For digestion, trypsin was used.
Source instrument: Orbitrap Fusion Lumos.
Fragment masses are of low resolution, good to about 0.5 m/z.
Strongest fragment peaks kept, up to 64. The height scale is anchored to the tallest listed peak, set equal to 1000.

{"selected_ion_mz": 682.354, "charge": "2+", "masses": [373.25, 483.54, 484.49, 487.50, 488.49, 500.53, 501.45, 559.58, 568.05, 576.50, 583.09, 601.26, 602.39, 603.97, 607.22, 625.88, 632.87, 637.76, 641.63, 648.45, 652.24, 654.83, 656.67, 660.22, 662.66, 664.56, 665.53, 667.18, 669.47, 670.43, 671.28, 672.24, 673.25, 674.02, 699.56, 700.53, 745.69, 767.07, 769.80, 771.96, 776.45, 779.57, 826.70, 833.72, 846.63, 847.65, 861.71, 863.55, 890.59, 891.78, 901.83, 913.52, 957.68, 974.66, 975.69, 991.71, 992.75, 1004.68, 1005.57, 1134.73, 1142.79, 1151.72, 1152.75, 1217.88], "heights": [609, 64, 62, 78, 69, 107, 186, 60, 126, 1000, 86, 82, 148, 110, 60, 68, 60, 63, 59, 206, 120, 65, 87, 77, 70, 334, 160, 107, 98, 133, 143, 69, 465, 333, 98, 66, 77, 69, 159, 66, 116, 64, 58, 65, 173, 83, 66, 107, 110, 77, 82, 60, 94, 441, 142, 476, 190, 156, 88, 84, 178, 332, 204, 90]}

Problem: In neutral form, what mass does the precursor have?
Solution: 1362.693 Da, i.e. (m/z − 1.00728) × 2.

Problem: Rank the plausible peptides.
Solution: LVFNNQFQPEK (0.99)

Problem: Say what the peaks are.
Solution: 576.50 is y9++, 373.25 is y3, 991.71 is b8, 673.25 is p-H2O++, 974.66 is b8-NH3, 1151.72 is y9, 648.45 is y5, 1152.75 is y9 iso1, 992.75 is b8 iso1, 501.45 is y4, 846.63 is b7-NH3, 1004.68 is y8, 975.69 is b8-NH3 iso1, 776.45 is y6, 890.59 is y7, 863.55 is b7, 699.56 is b6-NH3, 1217.88 is b10, 1005.57 is y8 iso1, 1134.73 is y9-NH3, 847.65 is b7-NH3 iso1, 891.78 is y7 iso1, 625.88 is y10++, 483.54 is y4-H2O

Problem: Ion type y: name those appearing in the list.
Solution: y3, y4, y5, y6, y7, y8, y9 and y10.